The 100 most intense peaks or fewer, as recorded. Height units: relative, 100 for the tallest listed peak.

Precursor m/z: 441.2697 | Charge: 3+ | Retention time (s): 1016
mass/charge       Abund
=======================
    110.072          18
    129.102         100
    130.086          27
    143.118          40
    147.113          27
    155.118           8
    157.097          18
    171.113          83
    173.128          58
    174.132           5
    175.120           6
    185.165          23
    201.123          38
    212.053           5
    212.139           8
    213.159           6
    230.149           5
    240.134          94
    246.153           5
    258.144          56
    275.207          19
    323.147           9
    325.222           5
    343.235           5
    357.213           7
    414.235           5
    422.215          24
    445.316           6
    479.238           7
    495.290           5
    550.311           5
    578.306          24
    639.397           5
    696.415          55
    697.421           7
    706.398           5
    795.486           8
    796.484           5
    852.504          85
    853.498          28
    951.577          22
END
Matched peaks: {"110.072": "immonium H", "129.102": "y(1)-H2O", "130.086": "y(1)-NH3", "143.118": "a(2)", "147.113": "y(1)", "157.097": "internal VG", "171.113": "b(2)", "173.128": "internal SL-CO", "174.132": "internal SL-CO+i", "185.165": "internal LV-CO", "201.123": "internal SL", "213.159": "internal LV", "230.149": "a(3)", "240.134": "b(3)-H2O", "258.144": "b(3)", "275.207": "y(2)", "323.147": "internal GGHA", "357.213": "internal GSLV", "445.316": "y(4)", "639.397": "y(6)", "696.415": "y(7)", "697.421": "y(7)+i", "795.486": "y(8)", "796.484": "y(8)+i", "852.504": "y(9)", "951.577": "y(10)"}
Peptide candidates:
* LGSLVGVGGHAVKK (prob. 0.99)
Modifications: none | Formula: C59H104N18O16 | Precursor error: -0.4 ppm | Intensity explained: 85% | Bonds covered: 10 of 13 | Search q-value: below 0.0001 | Neutral mass: 1320.787 Da | Order not shown by the fragments: L1-G2, G9-H10, A11-V12

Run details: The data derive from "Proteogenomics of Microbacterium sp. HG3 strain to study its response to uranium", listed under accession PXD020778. The sample under study is from Microbacterium sp. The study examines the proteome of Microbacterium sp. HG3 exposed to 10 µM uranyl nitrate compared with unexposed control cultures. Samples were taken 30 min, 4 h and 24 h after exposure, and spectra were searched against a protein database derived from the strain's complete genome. Conditions of this sample: strain: HG3. Protease used: trypsin. Data acquired on Q Exactive HF.